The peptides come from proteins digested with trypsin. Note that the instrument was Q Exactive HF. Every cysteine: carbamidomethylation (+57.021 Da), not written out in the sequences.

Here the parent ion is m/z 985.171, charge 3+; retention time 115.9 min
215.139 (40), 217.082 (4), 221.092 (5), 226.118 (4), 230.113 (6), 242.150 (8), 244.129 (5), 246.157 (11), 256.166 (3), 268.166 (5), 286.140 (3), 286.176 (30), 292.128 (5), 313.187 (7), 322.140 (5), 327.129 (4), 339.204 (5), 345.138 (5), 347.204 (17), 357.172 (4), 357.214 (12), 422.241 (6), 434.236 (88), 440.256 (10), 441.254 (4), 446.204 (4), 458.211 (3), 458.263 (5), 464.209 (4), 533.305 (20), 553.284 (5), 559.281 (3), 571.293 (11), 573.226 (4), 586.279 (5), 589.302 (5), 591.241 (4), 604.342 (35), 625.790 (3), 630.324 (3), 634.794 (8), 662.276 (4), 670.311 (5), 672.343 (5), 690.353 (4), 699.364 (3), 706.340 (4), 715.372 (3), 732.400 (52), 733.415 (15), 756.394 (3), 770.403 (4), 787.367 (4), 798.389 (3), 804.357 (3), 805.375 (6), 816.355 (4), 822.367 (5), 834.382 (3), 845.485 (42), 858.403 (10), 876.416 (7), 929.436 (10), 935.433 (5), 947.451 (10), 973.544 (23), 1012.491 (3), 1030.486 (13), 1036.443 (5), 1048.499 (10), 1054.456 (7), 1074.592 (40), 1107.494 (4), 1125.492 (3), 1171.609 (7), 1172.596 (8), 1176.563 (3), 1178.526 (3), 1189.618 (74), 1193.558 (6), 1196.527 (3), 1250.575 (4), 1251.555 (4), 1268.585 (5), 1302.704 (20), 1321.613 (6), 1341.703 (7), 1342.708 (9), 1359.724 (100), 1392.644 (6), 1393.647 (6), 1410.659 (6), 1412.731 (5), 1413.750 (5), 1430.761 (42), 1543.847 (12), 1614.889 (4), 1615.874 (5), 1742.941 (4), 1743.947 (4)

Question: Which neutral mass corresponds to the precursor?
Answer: 2952.491 Da, obtained as 3 × (m/z − 1.00728).

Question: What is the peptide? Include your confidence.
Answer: TLAATMTDAATYGAALAGIDTQIQAVSTAR - 0.99

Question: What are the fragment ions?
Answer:
mz,ion
215.139,b2
217.082,int. TD
221.092,int. YG
226.118,int. AAT-H2O
230.113,int. TQ
242.150,int. QI
244.129,int. AAT
246.157,y2
256.166,int. LAA
268.166,b3-H2O
286.140,int. GID
286.176,b3
292.128,int. YGA
313.187,int. IQA
322.140,int. TYG
339.204,b4-H2O
347.204,y3
357.214,b4
434.236,y4
458.263,b5
533.305,y5
571.293,b6-H2O
589.302,b6
604.342,y6
672.343,b7-H2O
690.353,b7
715.372,y7-NH3
732.400,y7
787.367,b8-H2O
805.375,b8
845.485,y8
858.403,b9-H2O
876.416,b9
929.436,b10-H2O
947.451,b10
973.544,y9
1030.486,b11-H2O
1048.499,b11
1074.592,y10
1171.609,y11-H2O
1172.596,y11-NH3
1189.618,y11
1193.558,b12-H2O
1250.575,b13-H2O
1268.585,b13
1302.704,y12
1321.613,b14-H2O
1341.703,y13-H2O
1342.708,y13-NH3
1359.724,y13
1392.644,b15-H2O
1393.647,b15-H2O 13C
1410.659,b15
1430.761,y14
1543.847,y15
1614.889,y16
1742.941,y18
1743.947,y18 13C

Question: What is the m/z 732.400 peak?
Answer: Assignment for m/z 732.400: y7, i.e. the last 7 residues (QAVSTAR), charge 1+.

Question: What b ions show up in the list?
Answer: b2, b3, b4, b5, b6, b7, b8, b9, b10, b11, b13 and b15.